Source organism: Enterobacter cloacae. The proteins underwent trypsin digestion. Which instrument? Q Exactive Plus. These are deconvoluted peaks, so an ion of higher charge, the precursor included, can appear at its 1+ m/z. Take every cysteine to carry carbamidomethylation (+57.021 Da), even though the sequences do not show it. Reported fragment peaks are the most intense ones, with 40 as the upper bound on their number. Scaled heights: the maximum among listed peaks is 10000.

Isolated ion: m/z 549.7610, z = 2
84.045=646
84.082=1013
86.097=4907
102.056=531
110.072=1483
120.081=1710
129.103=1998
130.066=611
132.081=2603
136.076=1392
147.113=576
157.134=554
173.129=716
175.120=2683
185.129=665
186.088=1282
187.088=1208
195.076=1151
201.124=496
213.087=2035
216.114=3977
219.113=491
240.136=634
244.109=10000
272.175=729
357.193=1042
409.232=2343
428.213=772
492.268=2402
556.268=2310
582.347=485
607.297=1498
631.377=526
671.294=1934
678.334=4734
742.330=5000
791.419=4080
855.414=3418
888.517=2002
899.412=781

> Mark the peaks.
y1 +R at 175.120, y3 +PH at 409.232, y4 +M(ox) at 556.268, y5 +D at 671.294, y6 +A at 742.330, y7 +L at 855.414, y7^2 at 428.213, b2 +GW at 244.109, b3 +L at 357.193, y4-64 at 492.268, y5-64 at 607.297, y6-64 at 678.334, y7-64 at 791.419, a2 at 216.114, int(LA-28) at 157.134, int(LA) at 185.129, Imm-L/I at 86.097, Imm-H at 110.072

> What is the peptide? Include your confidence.
#1 GWLADM(ox)PHR (99%)